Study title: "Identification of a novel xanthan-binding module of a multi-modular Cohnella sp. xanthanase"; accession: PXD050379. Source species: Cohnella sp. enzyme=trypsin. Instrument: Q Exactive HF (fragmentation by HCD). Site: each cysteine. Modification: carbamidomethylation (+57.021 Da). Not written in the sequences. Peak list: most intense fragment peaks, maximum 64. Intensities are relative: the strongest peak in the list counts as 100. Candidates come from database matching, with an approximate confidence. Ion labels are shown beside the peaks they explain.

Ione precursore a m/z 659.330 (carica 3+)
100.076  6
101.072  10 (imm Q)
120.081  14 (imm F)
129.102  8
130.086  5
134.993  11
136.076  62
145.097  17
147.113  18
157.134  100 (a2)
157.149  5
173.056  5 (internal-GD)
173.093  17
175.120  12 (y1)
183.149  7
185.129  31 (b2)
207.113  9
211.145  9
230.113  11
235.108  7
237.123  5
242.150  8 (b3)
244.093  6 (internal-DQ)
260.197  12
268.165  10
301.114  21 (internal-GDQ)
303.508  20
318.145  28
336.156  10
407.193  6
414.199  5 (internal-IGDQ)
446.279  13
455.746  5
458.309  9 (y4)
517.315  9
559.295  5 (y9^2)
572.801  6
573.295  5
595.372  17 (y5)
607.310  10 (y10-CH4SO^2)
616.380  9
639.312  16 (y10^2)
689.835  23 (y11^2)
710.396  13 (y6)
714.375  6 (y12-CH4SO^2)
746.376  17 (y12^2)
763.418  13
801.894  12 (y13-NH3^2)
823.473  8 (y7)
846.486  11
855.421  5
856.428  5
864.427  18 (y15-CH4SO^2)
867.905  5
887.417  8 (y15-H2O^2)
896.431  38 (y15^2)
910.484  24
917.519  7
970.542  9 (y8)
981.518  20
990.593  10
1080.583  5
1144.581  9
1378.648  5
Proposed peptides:
#1 AIGDQLTCM[+15.9949]FIDHGLLR (confidence 99%)
Modified residues: oxidation on M9; Theoretical neutral mass: 1974.9656 Da; Intensity explained: 48%; Cleavages seen: 12 of 16; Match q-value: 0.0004; Residues whose order the peaks leave open: A1-I2, D4-Q5, G14-L16